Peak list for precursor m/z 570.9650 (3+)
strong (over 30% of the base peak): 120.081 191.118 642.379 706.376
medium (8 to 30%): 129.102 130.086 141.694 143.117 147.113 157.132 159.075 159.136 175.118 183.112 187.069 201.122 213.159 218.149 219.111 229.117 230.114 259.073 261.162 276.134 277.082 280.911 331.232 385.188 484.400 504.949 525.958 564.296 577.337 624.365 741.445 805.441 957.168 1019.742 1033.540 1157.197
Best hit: AFQTMVDLVEM[Oxidation]VLAK
Estimated probability: 99%
Chemical formula: C76H127N17O23S2
Monoisotopic mass: 1709.8732 Da
Share of listed intensity explained: 71%
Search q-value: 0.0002
Residues whose order the peaks leave open: A1-F2, Q3-V6, D7-L8, M11-V12
Identified fragments:
120.081	F immonium
706.376	y6
191.118	a2
642.379	y6-64
147.113	y1
201.122	y2-17
331.232	y3
218.149	y2
129.102	y1-18
805.441	y7
219.111	b2
577.337	y5
229.117	int(DL)
741.445	y7-64
230.114	int(QT)
130.086	y1-17
276.134	int(FQ)
1033.540	y9
213.159	int(LV)
277.082	int(EM[Oxidation])
259.073	int(EM[Oxidation]-18)

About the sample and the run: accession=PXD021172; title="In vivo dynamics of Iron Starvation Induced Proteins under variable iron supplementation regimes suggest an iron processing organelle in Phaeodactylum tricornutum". The material is from Phaeodactylum tricornutum. Conditions of this sample: material: cells. Digestion: trypsin. Instrument for these spectra: Q Exactive Plus.